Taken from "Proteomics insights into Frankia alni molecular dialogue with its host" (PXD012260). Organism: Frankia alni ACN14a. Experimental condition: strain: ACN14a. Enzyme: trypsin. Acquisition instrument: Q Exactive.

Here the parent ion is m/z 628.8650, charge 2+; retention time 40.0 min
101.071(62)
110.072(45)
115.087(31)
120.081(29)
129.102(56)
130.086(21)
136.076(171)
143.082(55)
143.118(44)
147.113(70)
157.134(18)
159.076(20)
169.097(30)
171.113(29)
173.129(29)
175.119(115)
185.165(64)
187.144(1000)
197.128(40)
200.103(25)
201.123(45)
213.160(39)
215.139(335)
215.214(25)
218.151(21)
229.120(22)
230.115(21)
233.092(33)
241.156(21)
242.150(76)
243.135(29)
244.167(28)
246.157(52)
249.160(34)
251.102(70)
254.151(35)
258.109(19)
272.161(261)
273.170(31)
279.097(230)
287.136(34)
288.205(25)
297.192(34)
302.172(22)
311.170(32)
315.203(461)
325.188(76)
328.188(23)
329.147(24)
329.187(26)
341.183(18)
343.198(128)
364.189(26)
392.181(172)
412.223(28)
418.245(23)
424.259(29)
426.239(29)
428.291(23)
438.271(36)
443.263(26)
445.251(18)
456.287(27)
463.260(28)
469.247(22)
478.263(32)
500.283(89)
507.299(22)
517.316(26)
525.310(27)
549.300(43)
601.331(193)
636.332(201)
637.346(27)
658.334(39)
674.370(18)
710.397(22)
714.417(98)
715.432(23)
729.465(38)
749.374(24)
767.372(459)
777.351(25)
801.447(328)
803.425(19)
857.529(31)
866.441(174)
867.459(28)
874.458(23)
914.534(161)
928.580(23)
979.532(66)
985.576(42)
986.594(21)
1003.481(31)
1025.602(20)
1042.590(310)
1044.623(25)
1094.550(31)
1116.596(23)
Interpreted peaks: y1+ +K = 147.113, y2+ +A = 218.151, y3+ +P = 315.203, y4+ +Q = 443.263, y5+ +G = 500.283, y6+ +T = 601.331, y7+ +I = 714.417, y8+ +S = 801.447, y9+ +L = 914.534, y10+ +A = 985.576, y11+ +G = 1042.590, b2+ +TL = 215.139, b3+ +G = 272.161, b4+ +A = 343.198, b5+ +L = 456.287, y1-H2O+ = 129.102, y1-NH3+ = 130.086, y2-NH3+ = 201.123, y3-H2O+ = 297.192, y4-NH3+ = 426.239, b2-H2O+ = 197.128, b3-H2O+ = 254.151, b4-H2O+ = 325.188, b5-H2O+ = 438.271, a2+ = 187.144, a3+ = 244.167, a5+ = 428.291, internal LG-CO = 143.118, internal TG = 159.076, internal PA = 169.097, internal LG = 171.113, internal LGA = 242.150, internal TGQ = 287.136, internal SIT = 302.172, imm. Q = 101.071
Peptide call: TLGALSITGQPAK - 0.99
Modifications: none
Precursor mass error: +1.5 ppm
Bonds covered: 11 of 12
From protein: Acetylornithine aminotransferase (argD, Q0RFA9)
Order not fixed by the main ion series: T1-L2
Likely interfering peptide: YDLVMSATTTR, 2+, precursor 629.31. Ions: y1+ = 175.119, b2+ = 279.097, b3+ = 392.181, y4+ = 478.263, y5+ = 549.300, y6+ = 636.332, y7+ = 767.372, y8+ = 866.441, y9+ = 979.532, y10+ = 1094.550